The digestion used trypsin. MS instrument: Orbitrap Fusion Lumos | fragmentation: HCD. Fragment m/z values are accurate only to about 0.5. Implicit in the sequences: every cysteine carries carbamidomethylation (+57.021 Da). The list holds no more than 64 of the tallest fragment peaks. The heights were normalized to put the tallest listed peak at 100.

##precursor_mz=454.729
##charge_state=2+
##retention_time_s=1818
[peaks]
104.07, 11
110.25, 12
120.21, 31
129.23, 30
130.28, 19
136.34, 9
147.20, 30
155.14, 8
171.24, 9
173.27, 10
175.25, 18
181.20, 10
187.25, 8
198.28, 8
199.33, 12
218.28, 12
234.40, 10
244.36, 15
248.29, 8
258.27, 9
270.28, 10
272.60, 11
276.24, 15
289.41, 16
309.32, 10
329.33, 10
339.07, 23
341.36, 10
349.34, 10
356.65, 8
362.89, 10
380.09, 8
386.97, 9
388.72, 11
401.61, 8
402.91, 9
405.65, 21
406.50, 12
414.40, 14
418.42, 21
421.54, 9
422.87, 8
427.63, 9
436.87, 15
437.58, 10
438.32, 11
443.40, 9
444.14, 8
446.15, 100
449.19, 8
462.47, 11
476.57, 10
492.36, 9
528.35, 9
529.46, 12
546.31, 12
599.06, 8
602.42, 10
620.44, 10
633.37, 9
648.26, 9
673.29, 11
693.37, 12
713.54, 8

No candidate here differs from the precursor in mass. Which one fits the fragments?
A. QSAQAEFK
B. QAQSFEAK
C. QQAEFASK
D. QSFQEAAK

D, that is, QSFQEAAK.

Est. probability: 99%
Labelled peaks:
imm. F: 120.21
y1-H2O: 129.23
y1: 147.20
b2-H2O: 198.28
y2: 218.28
y3: 289.41
y4: 418.42
precursor-H2O^2: 446.15
y5: 546.31
b5-H2O: 602.42
b5: 620.44
b6-H2O: 673.29
y6: 693.37